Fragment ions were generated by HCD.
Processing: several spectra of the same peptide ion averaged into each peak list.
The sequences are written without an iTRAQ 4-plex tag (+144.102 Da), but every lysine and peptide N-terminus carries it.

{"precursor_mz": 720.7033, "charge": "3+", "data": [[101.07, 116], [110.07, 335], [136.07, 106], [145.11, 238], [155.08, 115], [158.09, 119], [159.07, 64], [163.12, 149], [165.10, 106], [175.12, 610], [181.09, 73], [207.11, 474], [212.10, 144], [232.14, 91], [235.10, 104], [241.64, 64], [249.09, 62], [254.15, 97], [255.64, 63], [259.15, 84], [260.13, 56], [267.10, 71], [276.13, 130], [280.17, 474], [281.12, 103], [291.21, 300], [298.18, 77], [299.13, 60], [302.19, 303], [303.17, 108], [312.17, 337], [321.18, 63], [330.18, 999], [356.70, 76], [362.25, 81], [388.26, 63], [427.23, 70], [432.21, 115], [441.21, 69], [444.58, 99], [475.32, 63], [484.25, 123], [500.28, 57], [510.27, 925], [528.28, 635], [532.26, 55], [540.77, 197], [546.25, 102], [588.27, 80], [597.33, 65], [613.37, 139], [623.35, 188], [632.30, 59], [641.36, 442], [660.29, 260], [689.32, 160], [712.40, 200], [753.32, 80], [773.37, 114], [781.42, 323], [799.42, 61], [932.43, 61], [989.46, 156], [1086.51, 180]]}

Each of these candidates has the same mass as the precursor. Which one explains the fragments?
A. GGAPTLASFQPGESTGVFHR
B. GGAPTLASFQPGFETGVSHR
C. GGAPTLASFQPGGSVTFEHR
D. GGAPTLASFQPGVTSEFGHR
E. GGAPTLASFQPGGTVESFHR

C - GGAPTLASFQPGGSVTFEHR. Tally of matched b and y ions: 12 for A, 12 for B, 15 for C, 12 for D and 12 for E.

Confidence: 0.99
Fragment annotation: 101.07 is imm. Q; 110.07 is imm. H; 145.11 is intact tag; 155.08 is int PG; 158.09 is y(1)-NH3; 159.07 is int AS; 175.12 is y(1); 207.11 is int SF-CO; 212.10 is int PGG; 235.10 is int SF; 249.09 is int EH-H2O; 259.15 is b(2); 267.10 is int EH; 276.13 is int FQ; 299.13 is int PGGS; 302.19 is a(3); 312.17 is y(2); 330.18 is b(3); 427.23 is b(4); 441.21 is y(3); 500.28 is a(5); 510.27 is b(5)-H2O; 528.28 is b(5); 588.27 is y(4); 613.37 is a(6); 623.35 is b(6)-H2O; 641.36 is b(6); 689.32 is y(5); 712.40 is b(7); 781.42 is b(8)-H2O; 799.42 is b(8); 932.43 is y(8); 989.46 is y(9); 1086.51 is y(10)